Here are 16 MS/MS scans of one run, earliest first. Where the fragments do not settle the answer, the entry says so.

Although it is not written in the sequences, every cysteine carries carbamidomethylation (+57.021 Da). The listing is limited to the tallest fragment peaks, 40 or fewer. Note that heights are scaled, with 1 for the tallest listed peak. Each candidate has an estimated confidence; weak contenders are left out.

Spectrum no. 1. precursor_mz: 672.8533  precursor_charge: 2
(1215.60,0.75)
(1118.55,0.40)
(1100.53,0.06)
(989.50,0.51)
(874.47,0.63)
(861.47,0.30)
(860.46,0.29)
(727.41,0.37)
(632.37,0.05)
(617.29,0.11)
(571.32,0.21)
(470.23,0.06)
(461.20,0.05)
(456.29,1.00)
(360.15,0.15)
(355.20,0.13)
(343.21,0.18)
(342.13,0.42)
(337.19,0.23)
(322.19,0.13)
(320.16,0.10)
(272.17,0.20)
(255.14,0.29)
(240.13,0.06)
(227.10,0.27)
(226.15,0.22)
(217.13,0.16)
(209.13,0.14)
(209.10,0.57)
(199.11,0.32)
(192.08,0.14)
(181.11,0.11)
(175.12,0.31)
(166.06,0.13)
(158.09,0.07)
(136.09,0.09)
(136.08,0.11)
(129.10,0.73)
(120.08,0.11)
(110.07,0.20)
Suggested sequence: KPEDFGVDIAPR as its M+1 isotope
Estimated confidence: secure
Calculated mass: 1342.6881 Da
Measured neutral mass: 1343.692 Da (M+1 peak)
Matched peaks: y4 = 456.29, y11 = 1215.60, y8 = 874.47, y9 = 989.50, internal PED = 342.13, y10 = 1118.55, y7 = 727.41, internal PE-CO = 199.11, y1 = 175.12, y2-NH3 = 255.14, internal PE = 227.10, b3-H2O = 337.19, b2 = 226.15, y5 = 571.32, y2 = 272.17, y3 = 343.21, b2-NH3 = 209.13, b3 = 355.20, F immonium = 120.08, b5 = 617.29, y1-NH3 = 158.09, y10-H2O = 1100.53, b4 = 470.23

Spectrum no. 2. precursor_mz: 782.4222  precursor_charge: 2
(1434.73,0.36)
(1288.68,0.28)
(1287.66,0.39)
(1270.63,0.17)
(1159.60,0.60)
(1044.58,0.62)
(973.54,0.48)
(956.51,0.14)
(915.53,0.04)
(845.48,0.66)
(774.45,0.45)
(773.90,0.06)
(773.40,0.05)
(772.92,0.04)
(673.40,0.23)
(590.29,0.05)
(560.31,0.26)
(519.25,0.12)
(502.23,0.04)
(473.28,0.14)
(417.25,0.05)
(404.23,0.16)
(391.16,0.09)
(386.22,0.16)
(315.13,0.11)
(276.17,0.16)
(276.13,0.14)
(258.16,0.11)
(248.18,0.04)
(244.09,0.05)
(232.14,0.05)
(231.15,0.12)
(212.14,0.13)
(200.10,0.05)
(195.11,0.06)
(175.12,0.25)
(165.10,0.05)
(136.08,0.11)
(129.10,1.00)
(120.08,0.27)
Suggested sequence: KFQDAQATLSGALGR as its M+1 isotope
Estimated confidence: secure
Calculated mass: 1561.8213 Da
Measured neutral mass: 1562.830 Da (M+1 peak)
Matched peaks: y9 = 845.48, y11 = 1044.58, y12 = 1159.60, y10 = 973.54, y8 = 774.45, y13 = 1287.66, y14 = 1434.73, F immonium = 120.08, y6 = 560.31, y1 = 175.12, y7 = 673.40, y13-NH3 = 1270.63, b3-H2O = 386.22, b2 = 276.17, b3 = 404.23, internal FQ = 276.13, y10-NH3 = 956.51, b4 = 519.25, internal QDA = 315.13, b2-H2O = 258.16, internal FQD = 391.16, precursor-NH3++ iso1 = 773.90, internal QD = 244.09, b5 = 590.29, y2 = 232.14, internal AQ = 200.10, precursor-NH3++ = 773.40, b4-NH3 = 502.23, a2 = 248.18, precursor-H2O++ = 772.92

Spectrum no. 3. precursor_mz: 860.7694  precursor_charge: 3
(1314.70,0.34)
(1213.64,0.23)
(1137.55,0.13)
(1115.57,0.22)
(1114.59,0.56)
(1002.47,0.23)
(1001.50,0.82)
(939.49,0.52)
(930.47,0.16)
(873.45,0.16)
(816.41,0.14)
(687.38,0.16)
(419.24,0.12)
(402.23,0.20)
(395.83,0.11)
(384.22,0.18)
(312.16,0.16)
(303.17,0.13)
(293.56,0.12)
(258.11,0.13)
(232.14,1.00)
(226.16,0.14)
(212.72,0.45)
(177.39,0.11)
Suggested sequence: SSKVNWDPVDHTVLANEQVIDGR as its M+1 isotope
Estimated confidence: secure
Calculated mass: 2578.2776 Da
Measured neutral mass: 2579.286 Da (M+1 peak)
Matched peaks: y2 = 232.14, y9 = 1001.50, y10 = 1114.59, y17++ = 939.49, y12 = 1314.70, b18-NH3++ = 1002.47, y11 = 1213.64, b4 = 402.23, b4-H2O = 384.22, y8 = 930.47, y6 = 687.38, y7 = 816.41, internal EQ = 258.11, b3 = 303.17

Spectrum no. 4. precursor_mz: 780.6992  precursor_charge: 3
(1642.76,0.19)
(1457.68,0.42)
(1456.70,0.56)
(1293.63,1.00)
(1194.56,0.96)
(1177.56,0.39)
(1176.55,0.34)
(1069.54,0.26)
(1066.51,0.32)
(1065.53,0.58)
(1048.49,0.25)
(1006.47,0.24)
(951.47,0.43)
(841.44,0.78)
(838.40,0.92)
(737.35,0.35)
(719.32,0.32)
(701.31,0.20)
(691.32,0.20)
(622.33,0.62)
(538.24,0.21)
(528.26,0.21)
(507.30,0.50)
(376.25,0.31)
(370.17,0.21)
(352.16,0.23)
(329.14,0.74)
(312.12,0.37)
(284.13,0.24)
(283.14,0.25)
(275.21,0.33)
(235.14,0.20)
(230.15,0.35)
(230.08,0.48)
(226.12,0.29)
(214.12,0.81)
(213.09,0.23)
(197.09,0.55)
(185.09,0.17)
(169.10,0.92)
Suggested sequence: VNDPAGGSWYVENLTDD[Methyl]M[Oxidation]AKK
Estimated confidence: favoured
Alternatives: VNDPAGGSWYVENLTDDM[Oxidation]AK[Methyl]K, outside chance; VNDPAGGSWYVENLTD[Methyl]DM[Oxidation]AKK, outside chance
Positional isomers that this scan does not fully resolve.
Measured neutral mass: 2339.076 Da
Matched peaks, assuming the first: y11 = 1293.63, y10 = 1194.56, y7 = 838.40, internal PA = 169.10, b2 = 214.12, b3 = 329.14, y5 = 622.33, y9 = 1065.53, y12 = 1456.70, b2-NH3 = 197.09, internal ND = 230.08, y8 = 951.47, y10-NH3 = 1177.56, b3-NH3 = 312.12, y6 = 737.35, y10-H2O = 1176.55, y2 = 275.21, internal PAG = 226.12, internal PAGG = 283.14, y9-NH3 = 1048.49, y18++ = 1006.47, internal DPA = 284.13, internal DP = 213.09, internal PAGGS = 370.17, y13 = 1642.76, internal DP-CO = 185.09

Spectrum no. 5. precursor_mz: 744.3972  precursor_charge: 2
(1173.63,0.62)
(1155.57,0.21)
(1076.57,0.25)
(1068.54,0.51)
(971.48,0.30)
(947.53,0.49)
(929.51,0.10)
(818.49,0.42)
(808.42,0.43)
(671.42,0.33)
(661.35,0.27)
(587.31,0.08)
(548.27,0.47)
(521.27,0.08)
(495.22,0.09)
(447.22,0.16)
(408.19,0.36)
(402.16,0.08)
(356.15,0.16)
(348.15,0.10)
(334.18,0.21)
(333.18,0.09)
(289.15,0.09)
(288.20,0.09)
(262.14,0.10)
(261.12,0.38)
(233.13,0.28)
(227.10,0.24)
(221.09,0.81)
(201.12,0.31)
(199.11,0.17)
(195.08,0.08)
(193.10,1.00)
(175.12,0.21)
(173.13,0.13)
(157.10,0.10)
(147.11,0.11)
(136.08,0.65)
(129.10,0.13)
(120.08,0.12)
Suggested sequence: LSNPEEFGNIVVR[Methyl]
Estimated confidence: outside chance
Measured neutral mass: 1486.780 Da
Matched peaks: y10 = 1173.63, y8 = 947.53, y7 = 818.49, y6 = 671.42, b2 = 201.12, y9 = 1076.57, internal PEE = 356.15, a2 = 173.13, F immonium = 120.08, y8-H2O = 929.51, y2 = 288.20, y10++ = 587.31

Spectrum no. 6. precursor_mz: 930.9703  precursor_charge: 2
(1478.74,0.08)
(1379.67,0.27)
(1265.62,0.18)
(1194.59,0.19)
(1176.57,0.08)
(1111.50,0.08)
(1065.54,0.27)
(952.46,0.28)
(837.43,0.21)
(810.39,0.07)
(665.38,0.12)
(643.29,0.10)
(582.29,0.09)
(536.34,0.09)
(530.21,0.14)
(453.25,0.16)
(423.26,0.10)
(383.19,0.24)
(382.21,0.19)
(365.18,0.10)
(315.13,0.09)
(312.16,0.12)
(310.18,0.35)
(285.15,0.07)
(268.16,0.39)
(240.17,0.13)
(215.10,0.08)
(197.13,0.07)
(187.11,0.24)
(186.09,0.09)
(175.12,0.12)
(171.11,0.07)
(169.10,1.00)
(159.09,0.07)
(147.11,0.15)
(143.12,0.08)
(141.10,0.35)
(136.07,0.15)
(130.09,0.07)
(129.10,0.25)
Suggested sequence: no confident match
Measured neutral mass: 1859.926 Da

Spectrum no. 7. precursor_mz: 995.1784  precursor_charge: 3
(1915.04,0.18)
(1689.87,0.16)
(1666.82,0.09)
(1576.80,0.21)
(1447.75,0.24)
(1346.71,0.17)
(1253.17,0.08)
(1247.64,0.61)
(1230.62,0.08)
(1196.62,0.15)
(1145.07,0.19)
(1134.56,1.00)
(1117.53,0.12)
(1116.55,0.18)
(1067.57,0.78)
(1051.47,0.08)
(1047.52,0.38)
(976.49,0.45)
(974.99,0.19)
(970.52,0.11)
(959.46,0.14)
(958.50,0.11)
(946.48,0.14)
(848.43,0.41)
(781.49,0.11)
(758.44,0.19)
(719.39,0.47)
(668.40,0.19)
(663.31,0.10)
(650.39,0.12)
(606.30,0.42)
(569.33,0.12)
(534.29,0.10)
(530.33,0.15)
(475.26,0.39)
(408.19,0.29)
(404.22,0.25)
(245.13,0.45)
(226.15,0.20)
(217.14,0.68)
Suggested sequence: MLYATTGTETPKLEAVISAQE[Methyl]LM[Oxidation]ATQR
Estimated confidence: outside chance
Alternatives: MLYATTGTETP[Oxidation]KLEAVISAQE[Methyl]LMATQR, outside chance
Positional isomers that this scan does not fully resolve.
Measured neutral mass: 2982.513 Da
Matched peaks, assuming the first: a2 = 217.14, b2 = 245.13, y4 = 475.26, b3 = 408.19, y3 = 404.22, y13 = 1447.75, y14 = 1576.80, b21-NH3++ = 1116.55, y17 = 1915.04, y15 = 1689.87, b6-H2O = 663.31, b10-H2O = 1051.47

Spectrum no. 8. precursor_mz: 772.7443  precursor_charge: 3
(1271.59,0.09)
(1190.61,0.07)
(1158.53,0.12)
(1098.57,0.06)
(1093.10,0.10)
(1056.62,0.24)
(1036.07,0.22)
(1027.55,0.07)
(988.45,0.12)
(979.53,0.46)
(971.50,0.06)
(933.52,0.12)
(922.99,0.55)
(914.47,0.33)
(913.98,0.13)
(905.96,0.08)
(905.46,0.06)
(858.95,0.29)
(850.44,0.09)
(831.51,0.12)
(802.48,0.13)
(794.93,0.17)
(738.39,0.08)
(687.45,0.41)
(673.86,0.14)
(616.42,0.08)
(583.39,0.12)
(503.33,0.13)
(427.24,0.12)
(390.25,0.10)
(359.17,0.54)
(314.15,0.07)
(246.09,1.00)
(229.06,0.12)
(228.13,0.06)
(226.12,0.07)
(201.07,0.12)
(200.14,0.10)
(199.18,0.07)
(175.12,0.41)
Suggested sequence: no confident match
Measured neutral mass: 2315.211 Da

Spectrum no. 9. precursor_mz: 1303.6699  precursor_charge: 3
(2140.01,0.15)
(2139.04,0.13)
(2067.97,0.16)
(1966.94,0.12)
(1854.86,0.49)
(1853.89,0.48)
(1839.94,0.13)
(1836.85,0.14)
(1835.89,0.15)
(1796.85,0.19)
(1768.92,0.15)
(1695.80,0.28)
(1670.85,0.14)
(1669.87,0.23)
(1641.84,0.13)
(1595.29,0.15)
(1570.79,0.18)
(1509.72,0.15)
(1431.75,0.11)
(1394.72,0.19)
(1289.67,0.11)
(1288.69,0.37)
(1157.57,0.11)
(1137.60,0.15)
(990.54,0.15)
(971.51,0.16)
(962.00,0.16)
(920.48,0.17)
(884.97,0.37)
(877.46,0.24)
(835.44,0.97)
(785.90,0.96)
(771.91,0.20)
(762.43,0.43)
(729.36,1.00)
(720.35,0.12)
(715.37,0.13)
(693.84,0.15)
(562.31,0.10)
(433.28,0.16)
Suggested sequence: THGSALFTRGETQALVVATLGTGEDEQFIDSLEGTKK as its M+2 isotope
Estimated confidence: secure
Calculated mass: 3905.9647 Da
Measured neutral mass: 3907.988 Da (M+2 peak)
Matched peaks: b14++ = 729.36, b16++ = 835.44, b15++ = 785.90, y17 = 1853.89, y7 = 762.43, b17++ = 884.97, y15 = 1695.80, y8 = 877.46, b16 = 1669.87, y12 = 1394.72, y16 = 1796.85, b15 = 1570.79, b18++ = 920.48, y19 = 2067.97, b19-H2O++ = 962.00, b9 = 971.51, y4 = 433.28, y13 = 1509.72, b17 = 1768.92, y17-H2O = 1835.89, b13++ = 693.84, y10 = 1137.60, y9 = 990.54, y31++ = 1670.85, y17-NH3 = 1836.85, b18 = 1839.94, y20 = 2139.04, y18 = 1966.94, b14-H2O++ = 720.35, b11 = 1157.57, y5 = 562.31

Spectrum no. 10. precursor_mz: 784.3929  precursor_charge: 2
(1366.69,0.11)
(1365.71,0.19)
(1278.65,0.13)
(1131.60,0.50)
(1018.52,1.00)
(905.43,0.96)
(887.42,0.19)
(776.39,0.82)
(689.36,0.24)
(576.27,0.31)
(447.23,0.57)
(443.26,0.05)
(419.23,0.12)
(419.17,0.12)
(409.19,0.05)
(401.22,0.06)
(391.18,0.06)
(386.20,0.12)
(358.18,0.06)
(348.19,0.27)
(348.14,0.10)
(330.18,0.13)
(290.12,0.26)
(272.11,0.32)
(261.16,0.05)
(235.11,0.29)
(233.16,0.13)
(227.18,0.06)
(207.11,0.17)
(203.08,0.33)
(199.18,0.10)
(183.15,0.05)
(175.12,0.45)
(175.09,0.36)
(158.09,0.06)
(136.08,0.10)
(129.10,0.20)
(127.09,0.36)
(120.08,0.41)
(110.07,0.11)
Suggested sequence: AMSFLLESVE[Methyl]GGSAR
Estimated confidence: outside chance
Measured neutral mass: 1566.771 Da
Matched peaks: y10 = 1018.52, y9 = 905.43, y8 = 776.39, y5 = 447.23, y11 = 1131.60, y1 = 175.12, F immonium = 120.08, a2 = 175.09, b2 = 203.08, b3-H2O = 272.11, internal SF = 235.11, internal SFL = 348.19, b3 = 290.12, y7 = 689.36, y9-H2O = 887.42, y13 = 1365.71, internal SF-CO = 207.11, internal FL-CO = 233.16, y12 = 1278.65, b4-H2O = 419.17, internal LL-CO = 199.18, internal LL = 227.18, y1-NH3 = 158.09, internal FL = 261.16

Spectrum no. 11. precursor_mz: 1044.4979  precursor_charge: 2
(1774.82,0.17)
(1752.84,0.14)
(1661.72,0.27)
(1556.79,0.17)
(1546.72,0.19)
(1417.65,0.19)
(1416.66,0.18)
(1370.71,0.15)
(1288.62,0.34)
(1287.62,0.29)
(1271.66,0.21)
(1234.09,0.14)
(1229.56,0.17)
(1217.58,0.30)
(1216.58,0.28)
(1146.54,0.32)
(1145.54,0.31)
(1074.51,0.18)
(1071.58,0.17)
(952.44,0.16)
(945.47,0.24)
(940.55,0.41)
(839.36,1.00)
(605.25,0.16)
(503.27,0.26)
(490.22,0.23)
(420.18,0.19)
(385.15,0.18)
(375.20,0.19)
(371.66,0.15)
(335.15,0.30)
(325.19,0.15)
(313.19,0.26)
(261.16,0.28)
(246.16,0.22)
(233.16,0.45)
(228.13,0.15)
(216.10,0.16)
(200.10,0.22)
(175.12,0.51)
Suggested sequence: QALLDEEAAAEAELEAAADR as its M+2 isotope
Estimated confidence: probable
Calculated mass: 2084.9862 Da
Measured neutral mass: 2086.981 Da (M+2 peak)
Matched peaks: y1 = 175.12, y13 iso1 = 1288.62, y11 iso1 = 1146.54, y11 = 1145.54, y12 iso1 = 1217.58, y13 = 1287.62, y12 = 1216.58, b3 = 313.19, y9 = 945.47, b2 = 200.10, y14 iso1 = 1417.65, y10 = 1074.51, y14 = 1416.66

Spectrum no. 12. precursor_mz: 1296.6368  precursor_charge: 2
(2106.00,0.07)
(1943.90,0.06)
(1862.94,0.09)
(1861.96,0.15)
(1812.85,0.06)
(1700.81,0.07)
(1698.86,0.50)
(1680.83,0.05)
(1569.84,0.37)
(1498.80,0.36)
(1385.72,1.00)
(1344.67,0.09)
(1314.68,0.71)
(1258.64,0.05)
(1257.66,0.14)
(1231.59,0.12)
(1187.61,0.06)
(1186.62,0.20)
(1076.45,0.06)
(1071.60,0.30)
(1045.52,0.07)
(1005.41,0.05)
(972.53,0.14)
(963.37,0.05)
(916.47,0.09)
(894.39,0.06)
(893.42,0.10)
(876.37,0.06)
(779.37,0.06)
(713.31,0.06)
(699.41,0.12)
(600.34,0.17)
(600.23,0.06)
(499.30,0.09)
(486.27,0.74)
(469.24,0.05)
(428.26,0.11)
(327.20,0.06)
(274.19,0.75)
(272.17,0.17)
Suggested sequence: YKGLGEMNPEQLWETTLDPDVR as its M+1 isotope
Estimated confidence: probable
Calculated mass: 2590.2374 Da
Measured neutral mass: 2591.259 Da (M+1 peak)
Matched peaks: y2 = 274.19, y4 = 486.27, y14 = 1698.86, y10 = 1231.59, b8 = 893.42, y11 = 1344.67, y8 = 916.47, b18 = 2106.00, y9 = 1045.52, y15 = 1812.85, y16 = 1943.90, b7 = 779.37, y14-H2O = 1680.83, y4-NH3 = 469.24

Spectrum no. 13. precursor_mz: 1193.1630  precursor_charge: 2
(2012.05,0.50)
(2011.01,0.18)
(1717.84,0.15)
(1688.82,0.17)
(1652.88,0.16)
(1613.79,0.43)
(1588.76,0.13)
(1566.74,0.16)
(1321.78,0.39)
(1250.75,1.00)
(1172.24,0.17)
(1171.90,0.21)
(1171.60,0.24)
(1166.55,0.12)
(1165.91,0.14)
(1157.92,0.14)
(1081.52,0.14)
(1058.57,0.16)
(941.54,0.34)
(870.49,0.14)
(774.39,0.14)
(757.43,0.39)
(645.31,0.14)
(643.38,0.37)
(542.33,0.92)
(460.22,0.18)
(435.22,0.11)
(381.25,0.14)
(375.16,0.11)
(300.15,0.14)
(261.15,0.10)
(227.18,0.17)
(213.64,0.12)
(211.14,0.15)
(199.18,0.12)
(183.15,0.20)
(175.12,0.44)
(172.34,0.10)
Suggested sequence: ILEGYGVTETAPVLAINTPLANK as its M+1 isotope
Estimated confidence: probable
Calculated mass: 2383.2999 Da
Measured neutral mass: 2384.311 Da (M+1 peak)
Matched peaks: y12 = 1250.75, y5 = 542.33, y20-NH3 = 2012.05, y7 = 757.43, y13 = 1321.78, y6 = 643.38, y9 = 941.54, internal PL-CO = 183.15, b2 = 227.18, internal PL = 211.14, y8 = 870.49, internal APVL = 381.25, a2 = 199.18, y2 = 261.15

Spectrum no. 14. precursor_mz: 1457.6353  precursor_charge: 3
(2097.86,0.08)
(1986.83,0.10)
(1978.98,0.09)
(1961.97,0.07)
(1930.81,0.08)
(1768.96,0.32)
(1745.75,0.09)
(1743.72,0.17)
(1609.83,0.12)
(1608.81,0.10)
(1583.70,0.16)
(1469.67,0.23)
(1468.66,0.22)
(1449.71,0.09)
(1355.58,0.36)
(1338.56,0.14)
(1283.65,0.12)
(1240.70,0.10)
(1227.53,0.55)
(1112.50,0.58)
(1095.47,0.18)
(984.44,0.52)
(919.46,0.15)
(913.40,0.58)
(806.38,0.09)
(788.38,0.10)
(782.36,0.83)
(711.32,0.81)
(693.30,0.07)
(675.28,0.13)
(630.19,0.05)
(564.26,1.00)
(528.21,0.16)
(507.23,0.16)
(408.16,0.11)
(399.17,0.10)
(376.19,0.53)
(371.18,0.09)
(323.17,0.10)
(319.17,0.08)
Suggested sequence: EGVMEFLLINHPLDCPICDQGGECDLQDQAMAFGMGGSR as its M+3 isotope
Estimated confidence: favoured
Alternatives: EGVMEFLLINHPLDCPICDQ[Deamidated]GGECDLQDQAMAFGMGGSR as its M+2 isotope, outside chance
Either deamidation, or the instrument picked a heavier isotope.
Measured neutral mass: 4369.884 Da (M+3 peak)
Matched peaks, assuming the first: y6 = 564.26, y8 = 782.36, y7 = 711.32, y11 = 1112.50, y9 = 913.40, y12 = 1227.53, y4 = 376.19, y10 = 984.44, y13 = 1355.58, y14 iso1 = 1469.67, y14 = 1468.66, y11-NH3 = 1095.47, y16 = 1743.72, b5-H2O = 528.21, y5 = 507.23, y15 = 1583.70, b8 = 919.46, y13-NH3 = 1338.56, b6-H2O = 675.28, b11 = 1283.65, internal MEF = 408.16, b14 = 1608.81, y19 = 1986.83, b4-H2O = 399.17, b7 = 806.38, internal CPI = 371.18, b17 = 1978.98, y3 = 319.17

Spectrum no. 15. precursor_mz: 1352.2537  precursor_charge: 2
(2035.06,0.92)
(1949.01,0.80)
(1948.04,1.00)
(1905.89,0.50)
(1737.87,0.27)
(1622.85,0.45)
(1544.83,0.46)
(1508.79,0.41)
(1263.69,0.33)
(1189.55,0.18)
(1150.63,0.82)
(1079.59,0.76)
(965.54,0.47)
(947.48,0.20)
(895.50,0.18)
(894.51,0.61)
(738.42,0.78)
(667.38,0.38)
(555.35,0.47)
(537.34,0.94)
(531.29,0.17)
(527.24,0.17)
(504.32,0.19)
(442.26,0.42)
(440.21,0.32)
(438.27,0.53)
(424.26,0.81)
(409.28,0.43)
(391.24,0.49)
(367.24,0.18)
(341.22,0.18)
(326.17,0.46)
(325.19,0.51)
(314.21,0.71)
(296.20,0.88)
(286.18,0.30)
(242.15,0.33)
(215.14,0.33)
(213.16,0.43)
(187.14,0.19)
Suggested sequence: VITIAGISPLDNSASLANAGVAYIMLK as its M+1 isotope
Estimated confidence: secure
Calculated mass: 2701.4724 Da
Measured neutral mass: 2702.493 Da (M+1 peak)
Matched peaks: y19 = 1948.04, b6-H2O = 537.34, y20 = 2035.06, b3-H2O = 296.20, y11 = 1150.63, y6 = 738.42, y10 = 1079.59, b3 = 314.21, y8 = 894.51, y3 = 391.24, b6 = 555.35, y9 = 965.54, internal PLD = 326.17, y16 = 1622.85, b4-H2O = 409.28, b2 = 213.16, y15 = 1508.79, y5 = 667.38, internal IT = 215.14, y12 = 1263.69, internal IAG = 242.15, internal PLDN = 440.21, internal TIA = 286.18, y17 = 1737.87, internal IT-CO = 187.14, y4 = 504.32, internal PLDNS = 527.24

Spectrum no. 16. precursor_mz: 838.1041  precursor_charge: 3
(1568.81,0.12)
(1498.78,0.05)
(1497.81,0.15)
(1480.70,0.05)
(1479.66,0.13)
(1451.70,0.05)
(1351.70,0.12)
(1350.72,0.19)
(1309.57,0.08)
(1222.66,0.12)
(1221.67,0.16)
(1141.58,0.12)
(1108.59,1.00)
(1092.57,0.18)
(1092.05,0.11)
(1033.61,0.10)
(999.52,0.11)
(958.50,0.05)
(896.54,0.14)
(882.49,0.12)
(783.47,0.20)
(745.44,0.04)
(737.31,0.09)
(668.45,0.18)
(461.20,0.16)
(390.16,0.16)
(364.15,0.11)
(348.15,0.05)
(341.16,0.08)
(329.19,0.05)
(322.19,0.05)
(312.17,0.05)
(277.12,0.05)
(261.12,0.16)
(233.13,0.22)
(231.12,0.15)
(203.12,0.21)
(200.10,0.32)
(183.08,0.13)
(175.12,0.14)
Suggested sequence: VMVGESLVGDGNEVAHIDLIIGPR with a sodium ion in place of a proton (+21.982 Da); the site is not settled
Estimated confidence: uncertain
Measured neutral mass: 2511.290 Da
Matched peaks: a2 = 203.12, y7 = 783.47, b21++ = 1092.57, y6 = 668.45, b2 = 231.12, y1 = 175.12, y8 = 896.54, b15 = 1479.66, y22++ = 1141.58, y21++ = 1092.05, y9 = 1033.61, b13 = 1309.57, y3 = 329.19, y3-NH3 = 312.17, internal AHI = 322.19

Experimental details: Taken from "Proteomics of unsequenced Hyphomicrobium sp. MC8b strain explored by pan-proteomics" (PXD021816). The origin of the sample is Hyphomicrobium sp. MC8b. Sample details: strain: MC8b; material: cells; medium: mineral minimal medium; time: exponential phase; genome: PRJEB40967. The peptides result from digestion with trypsin. Note that the instrument was Q Exactive HF.